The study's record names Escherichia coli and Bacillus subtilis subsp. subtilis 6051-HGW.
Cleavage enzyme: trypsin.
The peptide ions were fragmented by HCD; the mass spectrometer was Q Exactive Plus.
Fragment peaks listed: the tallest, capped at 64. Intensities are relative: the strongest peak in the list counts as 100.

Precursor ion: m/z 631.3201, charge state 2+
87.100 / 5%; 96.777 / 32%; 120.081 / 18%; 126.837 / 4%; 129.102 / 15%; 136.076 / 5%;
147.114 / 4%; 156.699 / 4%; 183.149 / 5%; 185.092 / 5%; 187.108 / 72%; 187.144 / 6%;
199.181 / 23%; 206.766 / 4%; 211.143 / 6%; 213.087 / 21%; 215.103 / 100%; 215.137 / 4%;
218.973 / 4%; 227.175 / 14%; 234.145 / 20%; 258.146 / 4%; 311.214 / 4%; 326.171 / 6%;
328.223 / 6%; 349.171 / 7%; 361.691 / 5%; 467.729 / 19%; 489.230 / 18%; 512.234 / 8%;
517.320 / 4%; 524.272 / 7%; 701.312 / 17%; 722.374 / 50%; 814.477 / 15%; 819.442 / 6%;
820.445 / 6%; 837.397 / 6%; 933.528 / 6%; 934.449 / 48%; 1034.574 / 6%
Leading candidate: DVLPDPIYN[Deamidated]SK
Confidence: very strong
Calculated mass: 1260.6238 Da
Mass error: +1.5 ppm
Bonds covered: 8 of 10
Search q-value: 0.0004
From protein: Small ribosomal subunit protein uS7 (rpsG, P21469)
Organism: Bacillus subtilis
Precursor neutral mass: 1260.626 Da
Residues whose order the peaks leave open: D1-V2, P6-I7
Fragment ions: y1 = 147.114, y2 = 234.145, y3 = 349.171, y4 = 512.234, y6 = 722.374, y6 2+ = 361.691, y7 = 837.397, y8 = 934.449, y8 2+ = 467.729, y9 2+ = 524.272, b2 = 215.103, y1-H2O = 129.102, a2 = 187.108, LP-CO internal = 183.149, PD-CO internal = 185.092, LP internal = 211.143, PD internal = 213.087, LPD internal = 326.171, PDPIYN[Deamidated] internal = 701.312, immonium Y = 136.076